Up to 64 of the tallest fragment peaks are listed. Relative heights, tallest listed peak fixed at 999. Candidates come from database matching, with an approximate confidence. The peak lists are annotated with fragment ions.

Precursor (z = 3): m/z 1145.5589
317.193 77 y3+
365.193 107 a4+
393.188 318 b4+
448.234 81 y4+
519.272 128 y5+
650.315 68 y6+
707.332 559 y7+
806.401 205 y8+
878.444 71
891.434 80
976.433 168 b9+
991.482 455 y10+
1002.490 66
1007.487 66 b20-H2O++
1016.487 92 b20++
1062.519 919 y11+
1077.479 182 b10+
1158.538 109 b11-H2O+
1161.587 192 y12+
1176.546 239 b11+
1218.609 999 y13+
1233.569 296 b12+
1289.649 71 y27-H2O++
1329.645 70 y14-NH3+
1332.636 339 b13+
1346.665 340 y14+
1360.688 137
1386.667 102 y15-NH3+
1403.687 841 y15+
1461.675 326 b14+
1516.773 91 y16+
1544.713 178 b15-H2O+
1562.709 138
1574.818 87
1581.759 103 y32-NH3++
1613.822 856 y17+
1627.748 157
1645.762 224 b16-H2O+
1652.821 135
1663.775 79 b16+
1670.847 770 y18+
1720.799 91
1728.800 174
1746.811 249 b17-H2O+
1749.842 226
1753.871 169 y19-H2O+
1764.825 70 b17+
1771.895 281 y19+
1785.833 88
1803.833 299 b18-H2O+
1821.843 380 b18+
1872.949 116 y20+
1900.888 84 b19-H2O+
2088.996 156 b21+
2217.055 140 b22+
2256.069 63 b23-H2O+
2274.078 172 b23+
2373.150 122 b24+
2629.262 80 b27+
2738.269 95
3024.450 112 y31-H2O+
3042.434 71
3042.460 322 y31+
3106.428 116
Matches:
1. TPGHPEYGHTVGVETTTGPLGQGVANAVGMAMAAR (99%)
Formula: C146H232N44O48S2
Mass error: +1.2 ppm
Matched intensity: 88%
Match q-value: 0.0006
Protein: Transketolase (tkt, A0ABY3Z9W4)
Position in protein: 109-143
Precursor neutral mass: 3433.655 Da
Stretches of unproven order: T1-H4, P5-H9, N26-A27, A33-R35

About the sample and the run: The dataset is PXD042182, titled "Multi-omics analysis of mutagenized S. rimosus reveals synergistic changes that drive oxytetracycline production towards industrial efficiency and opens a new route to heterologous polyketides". Species of origin: Streptomyces rimosus subsp. rimosus. Experimental condition: material: cells. Digestion of the proteins employed trypsin. For these measurements the instrument was Q Exactive HF. Where isotope peaks gave a fragment's charge, it was converted to its singly charged m/z.